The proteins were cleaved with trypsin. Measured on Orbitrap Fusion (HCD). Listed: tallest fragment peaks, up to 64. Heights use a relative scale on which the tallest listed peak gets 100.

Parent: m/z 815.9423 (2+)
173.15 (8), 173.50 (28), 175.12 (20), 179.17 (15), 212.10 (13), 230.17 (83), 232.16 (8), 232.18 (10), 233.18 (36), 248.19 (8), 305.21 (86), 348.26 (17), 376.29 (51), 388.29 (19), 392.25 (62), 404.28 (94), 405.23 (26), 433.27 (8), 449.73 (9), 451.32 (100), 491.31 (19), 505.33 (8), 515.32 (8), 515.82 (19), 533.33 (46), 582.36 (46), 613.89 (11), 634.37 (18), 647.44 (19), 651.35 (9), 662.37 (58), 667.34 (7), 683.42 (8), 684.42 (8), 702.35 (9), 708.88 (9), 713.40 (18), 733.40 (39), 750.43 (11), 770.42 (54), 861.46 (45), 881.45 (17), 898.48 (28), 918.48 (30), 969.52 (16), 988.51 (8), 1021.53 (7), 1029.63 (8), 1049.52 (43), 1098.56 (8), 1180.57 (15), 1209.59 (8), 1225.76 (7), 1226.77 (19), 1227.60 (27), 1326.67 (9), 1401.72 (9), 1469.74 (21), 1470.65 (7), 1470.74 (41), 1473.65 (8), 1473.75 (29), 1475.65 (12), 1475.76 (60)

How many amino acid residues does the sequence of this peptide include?
9 residues long.

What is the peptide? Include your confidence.
[TMTpro]-VEEAQGMMK[TMTpro]
Certainty: 0.99

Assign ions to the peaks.
451.32 is y1, 404.28 is b1, 305.21 is cleaved tag, 662.37 is b3, 770.42 is y4, 376.29 is a1, 533.33 is b2, 582.36 is y2, 861.46 is b5, 1049.52 is b7, 733.40 is b4, 918.48 is b6, 898.48 is y5, 1227.60 is y8, 634.37 is a3, 713.40 is y3, 881.45 is y5-NH3, 969.52 is y6, 1180.57 is b8, 505.33 is a2, 515.32 is b2-H2O, 1098.56 is y7, 1209.59 is y8-H2O, 1021.53 is a7